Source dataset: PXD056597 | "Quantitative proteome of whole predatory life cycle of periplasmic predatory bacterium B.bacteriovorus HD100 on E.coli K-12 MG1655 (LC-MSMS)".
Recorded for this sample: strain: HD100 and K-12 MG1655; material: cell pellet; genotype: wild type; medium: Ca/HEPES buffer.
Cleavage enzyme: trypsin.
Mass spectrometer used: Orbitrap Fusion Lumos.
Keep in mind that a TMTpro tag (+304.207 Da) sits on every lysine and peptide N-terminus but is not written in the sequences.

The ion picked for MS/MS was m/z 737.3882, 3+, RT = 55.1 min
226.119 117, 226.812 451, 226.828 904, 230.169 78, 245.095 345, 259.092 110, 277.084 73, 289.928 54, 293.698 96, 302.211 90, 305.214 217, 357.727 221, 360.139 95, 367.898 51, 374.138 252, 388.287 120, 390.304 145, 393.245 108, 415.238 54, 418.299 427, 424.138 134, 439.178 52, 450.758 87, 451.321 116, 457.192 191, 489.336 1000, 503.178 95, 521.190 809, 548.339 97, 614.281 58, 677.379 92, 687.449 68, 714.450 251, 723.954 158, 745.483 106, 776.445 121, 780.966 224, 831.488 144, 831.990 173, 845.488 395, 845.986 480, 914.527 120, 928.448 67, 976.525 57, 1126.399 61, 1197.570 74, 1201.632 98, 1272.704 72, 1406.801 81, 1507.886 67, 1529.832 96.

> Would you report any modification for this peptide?
Yes, the peptide has oxidation on M12.

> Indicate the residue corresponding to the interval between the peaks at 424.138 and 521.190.
The match is proline (P): gap 97.052, residue mass 97.053.

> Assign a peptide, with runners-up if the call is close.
{"LAPQAEVKDEPM(ox)EE": "near certain, 99%"}

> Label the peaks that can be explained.
424.14	y3
521.19	y4
1197.57	y7
418.30	b1
489.34	b2
714.45	b4
914.53	b6
780.97	b9++
845.49	b10++
259.09	y2-H2O
360.14	y3-CH4SO
457.19	y4-CH4SO
503.18	y4-H2O
390.30	a1
374.14	int(EPM(ox))
677.38	int(KDE)
776.45	int(EVKD)
305.21	tag ion
845.99	b10++ isotope

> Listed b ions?
b1, b2, b4, b6, b9 and b10.